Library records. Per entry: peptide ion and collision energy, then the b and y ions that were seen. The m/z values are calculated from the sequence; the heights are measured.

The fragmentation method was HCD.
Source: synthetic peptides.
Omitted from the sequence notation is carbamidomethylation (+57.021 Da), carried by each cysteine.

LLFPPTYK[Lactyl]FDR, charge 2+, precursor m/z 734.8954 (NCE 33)
175.12 → 27 [y1+],
227.18 → 18 [b2+],
374.24 → 39 [b3+],
499.75 → 5 [y7++],
548.28 → 54 [y8++],
800.39 → 6 [y5+],
901.44 → 6 [y6+],
998.49 → 31 [y7+],
1095.55 → 100 [y8+],
1242.62 → 7 [y9+]

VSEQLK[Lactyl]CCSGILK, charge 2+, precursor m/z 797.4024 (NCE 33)
147.11 → 100 [y1+],
187.11 → 36 [b2+],
260.20 → 100 [y2+],
316.15 → 10 [b3+],
373.28 → 15 [y3+],
430.30 → 48 [y4+],
444.21 → 46 [b4+],
517.33 → 48 [y5+],
557.29 → 22 [b5+],
757.41 → 62 [b6+]

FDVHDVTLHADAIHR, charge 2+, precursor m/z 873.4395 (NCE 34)
175.12 → 100 [y1+],
263.10 → 10 [b2+],
312.18 → 14 [y2+],
496.30 → 46 [y4+],
499.23 → 10 [b4+],
611.33 → 12 [y5+],
614.26 → 63 [b5+],
682.36 → 31 [y6+],
692.86 → 37 [y12++],
713.33 → 12 [b6+],
742.39 → 30 [y13++],
819.42 → 62 [y7+],
932.51 → 33 [y8+],
1033.55 → 72 [y9+],
1132.62 → 49 [y10+],
1135.55 → 32 [b10+],
1247.65 → 60 [y11+],
1384.71 → 13 [y12+]

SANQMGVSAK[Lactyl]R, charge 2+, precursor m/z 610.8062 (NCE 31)
159.08 → 11 [b2+],
175.12 → 29 [y1+],
273.12 → 13 [b3+],
375.24 → 10 [y2+],
401.18 → 11 [b4+],
446.27 → 10 [y3+],
531.77 → 17 [y9++],
532.22 → 6 [b5+],
533.30 → 55 [y4+],
632.37 → 8 [y5+],
689.39 → 100 [y6+],
775.34 → 2 [b8+],
820.43 → 45 [y7+],
948.49 → 16 [y8+],
1046.49 → 1 [b10+],
1062.54 → 5 [y9+]

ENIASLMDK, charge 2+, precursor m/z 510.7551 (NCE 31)
147.11 → 20 [y1+],
244.09 → 55 [b2+],
262.14 → 42 [y2+],
332.67 → 1 [y6++],
357.18 → 6 [b3+],
389.21 → 2 [y7++],
393.18 → 42 [y3+],
506.26 → 19 [y4+],
515.25 → 1 [b5+],
593.30 → 82 [y5+],
664.33 → 100 [y6+],
777.42 → 26 [y7+],
891.46 → 5 [y8+]

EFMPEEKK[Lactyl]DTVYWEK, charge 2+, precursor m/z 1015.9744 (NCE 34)
147.11 → 100 [y1+],
276.16 → 77 [y2+],
277.12 → 6 [b2+],
408.16 → 6 [b3+],
546.26 → 8 [b8++],
625.30 → 12 [y4+],
634.25 → 5 [b5+],
825.41 → 11 [y6+],
1140.56 → 11 [y8+]

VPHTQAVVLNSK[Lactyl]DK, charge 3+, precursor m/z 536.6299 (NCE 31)
147.11 → 100 [y1+],
197.13 → 5 [b2+],
262.14 → 26 [y2+],
275.15 → 4 [y4++],
282.15 → 3 [b5++],
317.67 → 29 [b6++],
334.19 → 4 [b3+],
367.20 → 16 [b7++],
388.71 → 15 [y6++],
438.25 → 9 [y7++],
462.26 → 21 [y3+],
473.28 → 2 [b9++],
487.78 → 4 [y8++],
549.29 → 41 [y4+],
563.29 → 5 [b5+],
587.33 → 2 [y10++],
634.33 → 70 [b6+],
663.33 → 83 [y5+],
733.40 → 86 [b7+],
776.41 → 65 [y6+],
832.47 → 47 [b8+],
875.48 → 39 [y7+],
945.55 → 4 [b9+],
974.55 → 2 [y8+],
1045.59 → 2 [y9+]

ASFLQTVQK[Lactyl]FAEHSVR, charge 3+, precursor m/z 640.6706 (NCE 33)
159.08 → 17 [b2+],
175.12 → 51 [y1+],
274.19 → 9 [y2+],
306.14 → 36 [b3+],
361.22 → 28 [y3+],
419.23 → 10 [b4+],
423.22 → 8 [y7++],
498.28 → 49 [y4+],
523.27 → 24 [y8++],
587.30 → 42 [y9++],
627.32 → 35 [y5+],
636.84 → 29 [y10++],
687.36 → 49 [y11++],
698.36 → 69 [y6+],
747.40 → 13 [b7+],
751.39 → 27 [y12++],
807.93 → 29 [y13++],
845.43 → 100 [y7+],
881.47 → 8 [y14++],
1045.54 → 80 [y8+],
1173.60 → 69 [y9+],
1272.67 → 28 [y10+],
1373.72 → 25 [y11+]

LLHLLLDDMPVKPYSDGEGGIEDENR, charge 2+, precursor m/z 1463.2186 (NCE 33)
175.12 → 9 [y1+],
227.18 → 6 [b2+],
289.16 → 9 [y2+],
364.23 → 100 [b3+],
418.20 → 23 [y3+],
477.32 → 54 [b4+],
533.23 → 9 [y4+],
590.40 → 37 [b5+],
662.27 → 5 [y5+],
703.49 → 18 [b6+],
775.36 → 4 [y6+],
818.51 → 7 [b7+],
889.40 → 19 [y8+],
933.54 → 33 [b8+],
1064.58 → 13 [b9+],
1075.47 → 45 [y10+],
1537.64 → 32 [y14+],
1665.74 → 5 [y15+],
1861.86 → 9 [y17+]

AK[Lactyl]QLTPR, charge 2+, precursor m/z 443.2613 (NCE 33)
175.12 → 8 [y1+],
272.16 → 24 [b2+],
272.17 → 16 [y2+],
373.22 → 18 [y3+],
400.22 → 8 [b3+],
407.74 → 4 [y6++],
486.30 → 35 [y4+],
513.30 → 1 [b4+],
614.35 → 100 [b5+],
614.36 → 100 [y5+],
814.48 → 4 [y6+]

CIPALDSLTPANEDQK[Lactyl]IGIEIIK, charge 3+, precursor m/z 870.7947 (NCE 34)
147.11 → 24 [y1+],
260.20 → 16 [y2+],
373.28 → 13 [y3+],
502.32 → 22 [y4+],
615.41 → 6 [y5+],
672.43 → 53 [y6+],
785.51 → 38 [y7+],
820.45 → 14 [y14++],
870.97 → 100 [y15++],
969.98 → 3 [b17++],
985.63 → 15 [y8+],
1113.69 → 10 [y9+],
1228.71 → 14 [y10+],
1357.76 → 4 [y11+],
1471.80 → 10 [y12+],
1542.84 → 4 [y13+],
1639.89 → 18 [y14+],
1740.94 → 3 [y15+]

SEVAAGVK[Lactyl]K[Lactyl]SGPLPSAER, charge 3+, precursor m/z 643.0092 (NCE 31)
175.12 → 34 [y1+],
217.08 → 61 [b2+],
280.15 → 10 [y5++],
304.16 → 11 [y2+],
316.15 → 29 [b3+],
375.20 → 2 [y3+],
385.21 → 9 [y7++],
387.19 → 11 [b4+],
413.72 → 2 [y8++],
462.23 → 7 [y4+],
507.78 → 4 [b9++],
515.25 → 9 [b6+],
557.30 → 4 [y10++],
559.28 → 100 [y5+],
614.31 → 8 [b7+],
628.33 → 1 [b12++],
657.36 → 13 [y11++],
672.37 → 2 [y6+],
706.89 → 1 [y12++],
733.40 → 1 [b14++],
735.40 → 2 [y13++],
769.42 → 28 [y7+],
770.92 → 2 [y14++],
814.43 → 4 [b8+],
826.44 → 40 [y8+],
855.97 → 1 [y16++],
876.95 → 2 [b17++],
913.47 → 55 [y9+],
1014.55 → 1 [b9+],
1101.58 → 1 [b10+],
1113.59 → 23 [y10+],
1158.60 → 2 [b11+],
1313.71 → 1 [y11+]

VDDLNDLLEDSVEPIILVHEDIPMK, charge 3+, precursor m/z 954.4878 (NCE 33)
147.11 → 39 [y1+],
215.10 → 29 [b2+],
278.15 → 8 [y2+],
330.13 → 100 [b3+],
375.21 → 75 [y3+],
443.21 → 10 [b4+],
488.29 → 25 [y4+],
557.26 → 10 [b5+],
672.28 → 10 [b6+],
702.90 → 14 [y12++],
732.36 → 14 [y6+],
860.47 → 8 [y15++],
869.42 → 39 [y7+],
968.49 → 27 [y8+],
1081.57 → 32 [y9+],
1194.66 → 22 [y10+],
1404.79 → 67 [y12+],
1533.83 → 22 [y13+]

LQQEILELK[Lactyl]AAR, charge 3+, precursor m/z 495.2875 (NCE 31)
175.12 → 53 [y1+],
242.15 → 25 [b2+],
246.16 → 25 [y2+],
259.16 → 14 [y4++],
315.70 → 15 [y5++],
317.19 → 97 [y3+],
370.21 → 17 [b3+],
436.76 → 1 [y7++],
499.25 → 56 [b4+],
517.31 → 100 [y4+],
584.33 → 9 [b9++],
612.34 → 37 [b5+],
619.85 → 2 [b10++],
630.39 → 88 [y5+],
725.42 → 18 [b6+],
759.44 → 47 [y6+],
854.46 → 23 [b7+],
872.52 → 18 [y7+],
967.55 → 10 [b8+],
985.60 → 1 [y8+],
1167.66 → 1 [b9+]